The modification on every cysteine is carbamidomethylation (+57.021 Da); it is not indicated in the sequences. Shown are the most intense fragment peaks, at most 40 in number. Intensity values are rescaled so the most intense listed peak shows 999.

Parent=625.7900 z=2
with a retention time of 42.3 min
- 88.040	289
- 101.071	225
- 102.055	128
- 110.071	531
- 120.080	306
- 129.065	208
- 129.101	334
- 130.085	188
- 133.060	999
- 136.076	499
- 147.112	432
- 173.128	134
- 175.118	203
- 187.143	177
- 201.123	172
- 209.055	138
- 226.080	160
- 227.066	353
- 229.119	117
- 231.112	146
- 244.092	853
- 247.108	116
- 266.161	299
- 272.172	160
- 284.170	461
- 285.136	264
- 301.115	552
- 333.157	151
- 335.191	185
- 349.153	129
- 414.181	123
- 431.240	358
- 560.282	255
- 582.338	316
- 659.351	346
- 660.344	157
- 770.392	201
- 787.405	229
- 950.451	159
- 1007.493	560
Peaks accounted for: 88.04 is a1, 101.07 is Q immonium, 102.06 is E immonium, 110.07 is H immonium, 120.08 is F immonium, 129.10 is y1-H2O, 130.09 is y1-NH3, 136.08 is Y immonium, 147.11 is y1, 201.12 is VE-CO internal, 226.08 is b2-H2O, 227.07 is b2-NH3, 229.12 is VE internal, 244.09 is b2, 266.16 is y2-H2O, 284.17 is y2, 285.14 is FH internal, 301.12 is b3, 349.15 is QGY internal, 431.24 is y3, 560.28 is y4, 659.35 is y5, 787.41 is y6, 1007.49 is y8
Sequence: DQGYQVEFHK [firm]
Molecular formula: C56H79N15O18
Precursor mass error: -5.8 ppm
Matched intensity: 69%
Bond coverage: 8 of 9
Protein: D-3-phosphoglycerate dehydrogenase 2 (SER33, P40510)
Position in protein: 77-86
Organism: Saccharomyces cerevisiae
Neutral mass: 1249.565 Da
Order not shown by the fragments: D1-Q2

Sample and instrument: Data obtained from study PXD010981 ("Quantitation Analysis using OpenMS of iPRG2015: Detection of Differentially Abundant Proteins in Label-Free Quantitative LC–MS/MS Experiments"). In terms of species, the sample is from Saccharomyces cerevisiae. Sample details: strain: S288c (ATCC 204508); material: tryptic digest of whole cells with spiked-in protein digests; spike-in mixture: sample 1. Enzymatic digestion was performed using trypsin. Acquisition details: instrument Q Exactive, fragmentation HCD.